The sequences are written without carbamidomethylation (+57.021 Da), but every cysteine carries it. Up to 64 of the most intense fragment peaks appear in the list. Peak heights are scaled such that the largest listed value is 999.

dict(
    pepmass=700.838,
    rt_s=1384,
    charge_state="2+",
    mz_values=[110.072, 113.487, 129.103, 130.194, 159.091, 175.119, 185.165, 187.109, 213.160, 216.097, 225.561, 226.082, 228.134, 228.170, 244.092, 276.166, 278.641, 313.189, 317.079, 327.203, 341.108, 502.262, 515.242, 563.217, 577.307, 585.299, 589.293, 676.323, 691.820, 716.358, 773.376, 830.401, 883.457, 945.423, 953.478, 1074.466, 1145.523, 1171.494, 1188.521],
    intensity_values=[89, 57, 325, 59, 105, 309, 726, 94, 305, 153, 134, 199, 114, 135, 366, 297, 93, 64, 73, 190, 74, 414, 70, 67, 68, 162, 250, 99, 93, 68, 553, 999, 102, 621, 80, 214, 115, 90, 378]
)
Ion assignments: y1 +R 175.119, y2 +T 276.166, y4 +PE 502.262, y5 +S 589.293, y6 +S 676.323, y7 +P 773.376, y8 +G 830.401, y9 +D 945.423, y10 +E 1074.466, y11 +N 1188.521, b2 +VL 213.160, b3 +N 327.203, y11-17 1171.494, a2 185.165, prec-18^2 691.820, int NE-28 216.097, int NE-18 226.082, int LN 228.134, int NE 244.092
Peptide matches:
* VLNEDGPSSPETR, probability 99%
Elemental formula: C57H93N17O24
Theoretical neutral mass: 1399.6579 Da

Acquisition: Taxon: Streptomyces peucetius subsp. caesius. Digestion protease: trypsin. Instrument: Q Exactive HF, HCD.